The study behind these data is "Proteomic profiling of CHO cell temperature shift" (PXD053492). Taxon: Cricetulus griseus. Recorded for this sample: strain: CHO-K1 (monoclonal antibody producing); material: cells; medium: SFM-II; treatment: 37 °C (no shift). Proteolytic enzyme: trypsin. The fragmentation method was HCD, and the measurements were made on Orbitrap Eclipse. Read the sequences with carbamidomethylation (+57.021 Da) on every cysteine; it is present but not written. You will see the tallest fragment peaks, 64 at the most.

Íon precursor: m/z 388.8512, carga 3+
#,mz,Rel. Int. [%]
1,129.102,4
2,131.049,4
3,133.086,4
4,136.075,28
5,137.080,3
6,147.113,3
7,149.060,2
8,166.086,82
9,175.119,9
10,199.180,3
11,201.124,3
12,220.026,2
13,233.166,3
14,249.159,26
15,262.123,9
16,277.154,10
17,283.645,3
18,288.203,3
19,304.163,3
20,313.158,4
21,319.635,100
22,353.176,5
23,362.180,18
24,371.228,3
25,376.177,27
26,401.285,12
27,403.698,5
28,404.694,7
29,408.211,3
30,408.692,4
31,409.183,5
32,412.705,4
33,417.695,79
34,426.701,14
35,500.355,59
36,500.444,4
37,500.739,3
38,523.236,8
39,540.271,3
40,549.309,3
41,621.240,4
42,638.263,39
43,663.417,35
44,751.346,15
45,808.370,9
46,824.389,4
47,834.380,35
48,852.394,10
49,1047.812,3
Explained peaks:
166.086  y1
313.158  y2
408.211  b3
523.236  b4
262.123  b4 2+
638.263  b5
319.635  b5 2+
751.346  b6
376.177  b6 2+
852.394  b7
426.701  b7 2+
621.240  b5-NH3
834.380  b7-H2O
417.695  b7-H2O 2+
Leading candidate: NRHDDLTFF - 99%
Mods: none; Calculated monoisotopic mass: 1163.5360 Da; Error: -3.6 ppm; Share of listed intensity explained: 59%; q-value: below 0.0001; Source protein: Cystatin-B (Cstb, G3IKQ6); Neutral mass: 1163.532 Da